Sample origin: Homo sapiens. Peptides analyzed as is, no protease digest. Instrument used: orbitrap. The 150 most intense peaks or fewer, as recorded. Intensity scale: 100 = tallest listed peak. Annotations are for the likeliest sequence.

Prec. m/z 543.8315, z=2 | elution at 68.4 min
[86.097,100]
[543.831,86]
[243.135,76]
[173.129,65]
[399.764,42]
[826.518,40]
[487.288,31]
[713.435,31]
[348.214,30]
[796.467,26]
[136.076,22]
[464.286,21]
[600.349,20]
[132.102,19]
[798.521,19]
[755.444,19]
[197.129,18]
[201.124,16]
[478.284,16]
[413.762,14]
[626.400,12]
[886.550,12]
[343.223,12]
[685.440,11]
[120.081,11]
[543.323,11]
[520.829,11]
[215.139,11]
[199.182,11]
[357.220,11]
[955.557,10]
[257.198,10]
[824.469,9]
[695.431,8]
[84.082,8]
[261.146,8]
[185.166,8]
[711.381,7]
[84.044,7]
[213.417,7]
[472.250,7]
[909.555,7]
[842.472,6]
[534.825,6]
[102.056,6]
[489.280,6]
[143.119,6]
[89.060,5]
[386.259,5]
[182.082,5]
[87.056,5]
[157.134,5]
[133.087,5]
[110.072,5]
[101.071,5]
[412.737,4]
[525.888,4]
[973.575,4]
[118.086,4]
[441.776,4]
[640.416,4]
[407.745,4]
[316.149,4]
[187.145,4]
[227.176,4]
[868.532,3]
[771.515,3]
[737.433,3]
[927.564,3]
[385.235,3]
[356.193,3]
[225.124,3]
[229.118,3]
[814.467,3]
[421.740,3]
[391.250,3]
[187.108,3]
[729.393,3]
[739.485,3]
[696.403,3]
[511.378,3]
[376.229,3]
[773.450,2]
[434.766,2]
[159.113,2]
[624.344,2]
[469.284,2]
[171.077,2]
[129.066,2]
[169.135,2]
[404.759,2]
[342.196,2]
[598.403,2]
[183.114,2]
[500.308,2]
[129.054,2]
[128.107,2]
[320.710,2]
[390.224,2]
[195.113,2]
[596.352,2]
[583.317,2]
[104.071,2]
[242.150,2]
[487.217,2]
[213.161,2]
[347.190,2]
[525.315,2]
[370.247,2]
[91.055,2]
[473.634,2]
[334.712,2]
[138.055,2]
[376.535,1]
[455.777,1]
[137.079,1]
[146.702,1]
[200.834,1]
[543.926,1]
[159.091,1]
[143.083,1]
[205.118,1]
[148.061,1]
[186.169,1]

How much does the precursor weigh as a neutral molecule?
1085.648 Da, obtained as 2 × (m/z − 1.00728).

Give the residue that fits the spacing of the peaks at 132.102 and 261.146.
gap=129.044; residue=glutamate (E); residue mass=129.043

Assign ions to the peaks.
- y1 +L, 132.10
- y2 +E, 261.15
- y6, 771.52
- y6++, 386.26
- b2 +SL, 201.12
- b3 +D, 316.15
- b4 +R, 472.25
- b5 +K, 600.35
- b6 +L, 713.44
- b6++, 357.22
- b7 +L, 826.52
- b7++, 413.76
- b8 +E, 955.56
- b8++, 478.28
- y2-H2O, 243.14
- y7-H2O, 868.53
- y7-H2O++, 434.77
- b2-H2O, 183.11
- b5-NH3, 583.32
- b6-NH3, 696.40
- b6-H2O++, 348.21
- b7-H2O++, 404.76
- b8-H2O++, 469.28
- a2, 173.13
- a6, 685.44
- a7, 798.52
- a8, 927.56
- precursor-H2O++, 534.83
- precursor++, 543.83
- internal-LL-CO, 199.18
- internal-LL, 227.18
- internal-LD, 229.12
- imm E-H2O, 84.04
- imm K-NH3, 84.08
- imm L/I, 86.10
- imm E, 102.06

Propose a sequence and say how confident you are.
#1 SLDRKLLEL (confidence 99%)

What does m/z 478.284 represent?
m/z 478.284 = b8++; the first 8 residues (SLDRKLLE), charge 2+.